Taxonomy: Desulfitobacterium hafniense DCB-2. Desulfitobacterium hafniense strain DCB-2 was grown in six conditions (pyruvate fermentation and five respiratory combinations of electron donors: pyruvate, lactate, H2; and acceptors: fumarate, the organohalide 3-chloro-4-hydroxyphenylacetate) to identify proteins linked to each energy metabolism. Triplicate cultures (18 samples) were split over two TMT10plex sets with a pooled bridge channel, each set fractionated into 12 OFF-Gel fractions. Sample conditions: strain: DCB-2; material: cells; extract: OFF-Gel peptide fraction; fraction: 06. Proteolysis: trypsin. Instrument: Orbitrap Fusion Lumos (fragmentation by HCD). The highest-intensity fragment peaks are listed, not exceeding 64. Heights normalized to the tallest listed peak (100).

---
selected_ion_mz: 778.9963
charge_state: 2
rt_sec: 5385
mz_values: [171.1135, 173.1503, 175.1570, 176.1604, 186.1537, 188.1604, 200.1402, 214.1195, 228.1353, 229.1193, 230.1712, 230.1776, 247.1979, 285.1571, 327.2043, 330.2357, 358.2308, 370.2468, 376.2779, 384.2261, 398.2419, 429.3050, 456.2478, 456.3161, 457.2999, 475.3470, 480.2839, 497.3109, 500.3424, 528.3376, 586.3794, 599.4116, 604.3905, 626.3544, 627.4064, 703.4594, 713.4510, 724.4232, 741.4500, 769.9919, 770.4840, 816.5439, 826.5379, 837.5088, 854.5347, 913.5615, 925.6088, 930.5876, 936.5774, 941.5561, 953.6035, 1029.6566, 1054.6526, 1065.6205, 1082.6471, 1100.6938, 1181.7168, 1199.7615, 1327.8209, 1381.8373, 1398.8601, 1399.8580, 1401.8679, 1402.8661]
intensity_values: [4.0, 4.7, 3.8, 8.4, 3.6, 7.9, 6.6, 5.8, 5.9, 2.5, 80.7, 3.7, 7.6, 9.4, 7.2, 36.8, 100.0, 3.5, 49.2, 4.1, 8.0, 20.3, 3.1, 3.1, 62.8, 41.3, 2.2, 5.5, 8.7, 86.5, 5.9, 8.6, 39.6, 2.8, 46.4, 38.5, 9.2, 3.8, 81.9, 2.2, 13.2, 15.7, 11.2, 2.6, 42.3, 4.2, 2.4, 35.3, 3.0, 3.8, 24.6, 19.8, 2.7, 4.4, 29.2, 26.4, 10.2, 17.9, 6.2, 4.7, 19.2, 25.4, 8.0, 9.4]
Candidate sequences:
- (+229.16)-QVAVNIVEVK(+229.16) (prob. 99%)
Mods: a TMT 6/10/11-plex tag on the N-terminus and a TMT 6/10/11-plex tag on K10 | Monoisotopic mass: 1555.9703 Da | Intensity explained: 89% | Backbone bonds with an ion: 9 of 9 | Protein: Small ribosomal subunit protein uS3 (rpsC, B8G1X2) | Residues: 97-106 | Protein's organism: Desulfitobacterium hafniense | Observed mass: 1555.978 Da | Order not fixed by the main ion series: none
Peaks accounted for:
171.1135  int VA
200.1402  int NI-CO
214.1195  int VN
228.1353  int NI
229.1193  int VE
230.1712  tag ion
285.1571  int AVN
327.2043  int VNI
330.2357  a1
358.2308  b1
376.2779  y1
384.2261  int VAVN
398.2419  int AVNI
429.3050  a2
456.2478  int NIVE
457.2999  b2
475.3470  y2
500.3424  a3
528.3376  b3
586.3794  y3-H2O
599.4116  a4
604.3905  y3
627.4064  b4
703.4594  y4
713.4510  a5
724.4232  b5-NH3
741.4500  b5
769.9919  p-H2O++
770.4840  p-NH3++
816.5439  y5
826.5379  a6
837.5088  b6-NH3
854.5347  b6
913.5615  y6-NH3
925.6088  a7
930.5876  y6
936.5774  b7-NH3
953.6035  b7
1029.6566  y7
1054.6526  a8
1065.6205  b8-NH3
1082.6471  b8
1100.6938  y8
1181.7168  b9
1199.7615  y9